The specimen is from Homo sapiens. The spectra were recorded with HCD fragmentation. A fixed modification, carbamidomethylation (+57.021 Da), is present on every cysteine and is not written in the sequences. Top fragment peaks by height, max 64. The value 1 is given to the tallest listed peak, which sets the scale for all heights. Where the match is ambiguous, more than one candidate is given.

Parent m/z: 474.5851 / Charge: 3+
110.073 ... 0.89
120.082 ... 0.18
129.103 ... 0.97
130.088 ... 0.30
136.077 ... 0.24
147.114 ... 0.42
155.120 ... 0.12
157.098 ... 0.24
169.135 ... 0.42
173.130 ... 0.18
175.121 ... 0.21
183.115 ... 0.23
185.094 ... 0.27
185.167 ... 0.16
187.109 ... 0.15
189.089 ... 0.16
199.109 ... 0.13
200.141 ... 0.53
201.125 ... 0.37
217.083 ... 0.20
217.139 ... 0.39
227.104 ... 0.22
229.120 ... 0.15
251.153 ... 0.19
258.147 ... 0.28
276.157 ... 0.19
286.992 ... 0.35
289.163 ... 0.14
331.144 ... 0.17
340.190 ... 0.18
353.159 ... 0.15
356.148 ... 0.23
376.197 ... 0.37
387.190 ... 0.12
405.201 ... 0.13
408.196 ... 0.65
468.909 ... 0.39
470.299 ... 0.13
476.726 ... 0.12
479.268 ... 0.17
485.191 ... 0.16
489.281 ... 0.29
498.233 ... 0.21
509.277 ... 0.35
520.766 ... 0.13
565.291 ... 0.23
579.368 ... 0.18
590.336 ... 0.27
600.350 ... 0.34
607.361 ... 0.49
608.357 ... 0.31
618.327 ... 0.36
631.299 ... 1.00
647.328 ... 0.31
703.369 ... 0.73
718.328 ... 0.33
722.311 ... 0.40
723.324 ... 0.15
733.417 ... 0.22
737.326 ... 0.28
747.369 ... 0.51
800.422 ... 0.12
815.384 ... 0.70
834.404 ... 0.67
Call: KDLLHPSPEEEK
Reliability: confident
Also possible: none
Formula: C62H100N16O22
Explained intensity: 46%
Bonds covered: 8 of 11
Protein match: Small ribosomal subunit protein eS27 (RPS27, P42677)
Protein positions: 5-16
Neutral mass: 1420.733 Da
Order not shown by the fragments: D2-L4, P8-E9
Identified fragments:
| m/z | ion |
|---|---|
| 631.299 | y5 |
| 129.103 | y1-18 |
| 110.073 | immonium H |
| 815.384 | y7 |
| 408.196 | y7^2+ |
| 607.361 | b5 |
| 147.114 | y1 |
| 468.909 | precursor-17^3+ |
| 509.277 | b9^2+ |
| 718.328 | y6 |
| 647.328 | y11^2+ |
| 130.088 | y1-17 |
| 258.147 | y2-18 |
| 590.336 | b5-17 |
| 356.148 | int. PEE |
| 227.104 | b2-17 |
| 276.157 | y2 |
| 579.368 | a5 |
| 340.190 | b3-17 |
| 479.268 | int. DLLH |
| 485.191 | int. PEEE |
| 470.299 | b4 |
| 405.201 | y3 |
| 387.190 | y3-18 |
| 476.726 | y8^2+ |